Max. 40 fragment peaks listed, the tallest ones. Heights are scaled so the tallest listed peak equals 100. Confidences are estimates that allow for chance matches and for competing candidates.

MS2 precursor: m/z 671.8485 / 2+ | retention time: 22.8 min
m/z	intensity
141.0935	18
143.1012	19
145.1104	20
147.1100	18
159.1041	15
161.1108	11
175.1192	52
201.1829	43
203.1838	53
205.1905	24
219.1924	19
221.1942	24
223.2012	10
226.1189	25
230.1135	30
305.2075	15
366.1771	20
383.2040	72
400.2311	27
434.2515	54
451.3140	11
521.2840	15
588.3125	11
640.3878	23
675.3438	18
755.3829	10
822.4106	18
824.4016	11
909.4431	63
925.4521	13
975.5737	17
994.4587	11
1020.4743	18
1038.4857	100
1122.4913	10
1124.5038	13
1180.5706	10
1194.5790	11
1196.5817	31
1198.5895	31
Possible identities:
1. [iTRAQ8plex]-ESFSSTPQR 99%
Theoretical neutral mass: 1341.6831 Da
Mass error: -0.5 ppm
Explained intensity: 36%
Backbone bonds with an ion: 6 of 8
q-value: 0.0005
Measured neutral mass: 1341.682 Da
Matched peaks: [(175.12, "y(1)"), (383.20, "y(3)-17"), (400.23, "y(3)"), (434.25, "b(1)"), (521.28, "b(2)"), (588.31, "y(5)"), (675.34, "y(6)"), (755.38, "b(4)"), (822.41, "y(7)"), (824.40, "b(5)-18"), (909.44, "y(8)"), (925.45, "b(6)-18")]

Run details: The specimen is from Sus scrofa domesticus. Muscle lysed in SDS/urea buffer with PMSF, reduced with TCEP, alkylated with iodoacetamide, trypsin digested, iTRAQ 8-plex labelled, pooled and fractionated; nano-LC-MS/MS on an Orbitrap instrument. The sample: run type: fraction series; strain: Duroc x Landrace x Large White crossbred; material: longissimus dorsi skeletal muscle; multiplexed diets: control (1.31% lysine), lysine deficiency (0.83% lysine), lysine rescue, pooled reference; fraction: 10. Protein cleavage by trypsin. Spectra were recorded on Orbitrap Fusion using HCD fragmentation.